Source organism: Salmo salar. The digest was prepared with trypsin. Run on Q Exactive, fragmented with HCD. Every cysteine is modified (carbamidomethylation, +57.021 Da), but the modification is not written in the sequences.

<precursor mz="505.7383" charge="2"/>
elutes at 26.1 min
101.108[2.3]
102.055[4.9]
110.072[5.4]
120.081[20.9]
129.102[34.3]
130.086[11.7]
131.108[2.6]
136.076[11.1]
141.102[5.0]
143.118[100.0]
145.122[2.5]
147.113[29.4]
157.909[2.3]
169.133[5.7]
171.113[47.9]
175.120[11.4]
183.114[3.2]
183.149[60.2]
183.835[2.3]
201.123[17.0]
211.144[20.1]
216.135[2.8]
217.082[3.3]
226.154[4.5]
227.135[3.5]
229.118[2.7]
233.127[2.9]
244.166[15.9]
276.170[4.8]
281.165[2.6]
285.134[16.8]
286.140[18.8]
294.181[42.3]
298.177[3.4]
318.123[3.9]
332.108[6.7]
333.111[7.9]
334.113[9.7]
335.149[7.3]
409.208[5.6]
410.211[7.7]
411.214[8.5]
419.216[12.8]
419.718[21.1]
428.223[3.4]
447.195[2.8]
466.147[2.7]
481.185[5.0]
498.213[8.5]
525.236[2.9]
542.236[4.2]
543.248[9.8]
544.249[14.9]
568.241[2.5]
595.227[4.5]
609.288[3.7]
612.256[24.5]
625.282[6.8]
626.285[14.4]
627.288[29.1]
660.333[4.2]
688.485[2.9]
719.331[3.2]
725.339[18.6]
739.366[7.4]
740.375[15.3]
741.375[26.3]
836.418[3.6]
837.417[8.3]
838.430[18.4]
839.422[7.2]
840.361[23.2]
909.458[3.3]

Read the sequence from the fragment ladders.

Precursor: m/z 505.7383; charge: 2+; neutral mass: 1009.462 Da.

Take water plus a proton (19.018) as the start and read the y series from the C-terminus:
y1 175.120: +156.102 = R
y2 335.149: +160.029 = C(+57.02)
y3 498.213: +163.064 = Y
y4 612.256: +114.043 = N
y5 725.339: +113.083 = L/I
y6 840.361: +115.022 = D
From the last y ion up to MH+: 170.11 = a gap, perhaps A + V, or G + L/I

b series from the N-terminal end, starting value H+ (1.007):
b2 171.113: +170.106 = a gap, perhaps A + V, or G + L/I
b3 286.140: +115.027 = D

These steps get as far as [gap 170.106]DLNYCR, leaving the gaps open. L = Leu or Ile.

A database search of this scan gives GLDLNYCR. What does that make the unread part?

170.106 Da is GL, whose residues add up to 170.106.
The whole peptide comes to 1009.465 Da, against 1009.462 measured.

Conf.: high
Annotation:
136.076,imm Y
143.118,a2
171.113,b2
175.120,y1
286.140,b3
318.123,y2-17
335.149,y2
481.185,y3-17
498.213,y3
595.227,y4-17
612.256,y4
725.339,y5
840.361,y6